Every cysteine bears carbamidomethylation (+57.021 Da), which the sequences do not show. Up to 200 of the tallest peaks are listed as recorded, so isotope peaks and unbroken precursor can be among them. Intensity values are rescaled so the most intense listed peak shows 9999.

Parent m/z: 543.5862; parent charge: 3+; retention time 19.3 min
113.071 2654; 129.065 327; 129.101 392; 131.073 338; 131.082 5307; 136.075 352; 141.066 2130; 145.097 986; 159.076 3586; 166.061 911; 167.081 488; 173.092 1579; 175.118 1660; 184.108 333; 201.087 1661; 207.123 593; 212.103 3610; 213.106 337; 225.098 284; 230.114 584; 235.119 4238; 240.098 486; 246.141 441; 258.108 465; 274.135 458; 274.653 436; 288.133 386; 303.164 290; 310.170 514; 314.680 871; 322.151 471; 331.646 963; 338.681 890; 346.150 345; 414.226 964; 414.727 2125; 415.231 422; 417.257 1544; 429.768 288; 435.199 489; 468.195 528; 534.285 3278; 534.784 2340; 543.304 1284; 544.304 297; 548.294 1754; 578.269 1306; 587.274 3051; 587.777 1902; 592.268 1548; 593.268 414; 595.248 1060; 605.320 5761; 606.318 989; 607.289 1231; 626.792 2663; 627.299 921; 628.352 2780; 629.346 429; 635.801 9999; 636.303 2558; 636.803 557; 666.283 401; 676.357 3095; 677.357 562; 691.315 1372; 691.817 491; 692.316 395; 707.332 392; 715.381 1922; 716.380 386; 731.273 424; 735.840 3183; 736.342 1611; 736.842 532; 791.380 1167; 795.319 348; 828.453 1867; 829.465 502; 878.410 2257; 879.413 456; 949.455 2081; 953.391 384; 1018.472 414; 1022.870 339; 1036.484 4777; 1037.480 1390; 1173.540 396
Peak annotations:
175.118,y1
417.257,y2
548.294,y3
274.653,y3(2+)
605.320,y4
303.164,y4(2+)
676.357,y5
338.681,y5(2+)
791.380,y6
878.410,y7
949.455,y8
1036.484,y9
1173.540,y10
587.274,y10(2+)
635.801,y11(2+)
735.840,y13(2+)
159.076,b2
230.114,b3
953.391,b10
1018.472,y9-18
578.269,y10-18(2+)
626.792,y11-18(2+)
691.315,y12-18(2+)
141.066,b2-18
212.103,b3-18
288.133,b6-18(2+)
331.646,b7-18(2+)
468.195,b10-18(2+)
131.082,a2
129.065,internal AG
145.097,internal TA-28
173.092,internal TA
201.087,internal AE
207.123,internal PH-28
225.098,internal HS
235.119,internal PH
322.151,internal PHS
435.199,internal AEPH
595.248,internal PHSASD
213.106,b3-18 iso1
587.777,y10(2+) iso1
606.318,y4 iso1
627.299,y11-18(2+) iso1
636.303,y11(2+) iso1
636.803,y11(2+) iso2
677.357,y5 iso1
691.817,y12-18(2+) iso1
692.316,y12-18(2+) iso2
736.342,y13(2+) iso1
736.842,y13(2+) iso2
879.413,y7 iso1
1037.480,y9 iso1
Top candidate: GTAEPHSASDAGMK(gg)R (very high)
Matched intensity: 73%
Bonds covered: 13 of 14
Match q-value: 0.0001

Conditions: The sample was obtained from Mus musculus. The sample: material: macrophages; treatment: interleukin-4; extract: K-ε-GG ubiquitin remnant peptide enrichment. Digestion protease: trypsin. The peptide ions were fragmented by HCD; the mass spectrometer was Q Exactive.